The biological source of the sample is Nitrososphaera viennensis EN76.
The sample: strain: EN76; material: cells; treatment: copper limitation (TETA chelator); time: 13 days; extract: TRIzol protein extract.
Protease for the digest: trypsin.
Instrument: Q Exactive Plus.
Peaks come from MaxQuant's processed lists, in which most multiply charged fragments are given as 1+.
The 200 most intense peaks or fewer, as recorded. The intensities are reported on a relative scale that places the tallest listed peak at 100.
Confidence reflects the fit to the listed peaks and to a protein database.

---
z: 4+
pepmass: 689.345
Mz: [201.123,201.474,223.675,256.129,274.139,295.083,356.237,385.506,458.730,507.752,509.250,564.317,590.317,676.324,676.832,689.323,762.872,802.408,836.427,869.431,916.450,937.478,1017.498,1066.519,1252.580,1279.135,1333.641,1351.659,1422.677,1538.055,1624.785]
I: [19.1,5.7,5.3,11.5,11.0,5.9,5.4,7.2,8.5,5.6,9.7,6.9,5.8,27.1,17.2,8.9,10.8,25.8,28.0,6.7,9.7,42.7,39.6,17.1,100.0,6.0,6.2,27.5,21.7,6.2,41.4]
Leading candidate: VTSDRSGVNTLTTAVGEETGTNTGKMK, 90%
Mods: none
Explained intensity: 87%
Cleavages seen: 12 of 26
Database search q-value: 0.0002
Source protein: Uncharacterized protein (NVIE_016740, A0A060HS03)
Taxon: Nitrososphaera viennensis
Observed mass: 2753.351 Da
Order not shown by the fragments: V1-T2, S3-V8, G16-E17, G20-N22, T23-K27
Labelled peaks:
201.123 b(2)
256.129 int(TTA-H2O)
274.139 int(TTA)
458.730 b(9)(2+)
509.250 b(10)(2+)
564.317 y(5)
676.324 y(13)(2+)
676.832 y(13)(2+) 13C
802.408 b(8)
836.427 y(8)
869.431 y(17)(2+)
916.450 b(9)
937.478 y(9)
1017.498 b(10)
1066.519 y(10)
1252.580 y(12)
1333.641 y(13)-H2O
1351.659 y(13)
1422.677 y(14)
1624.785 y(16)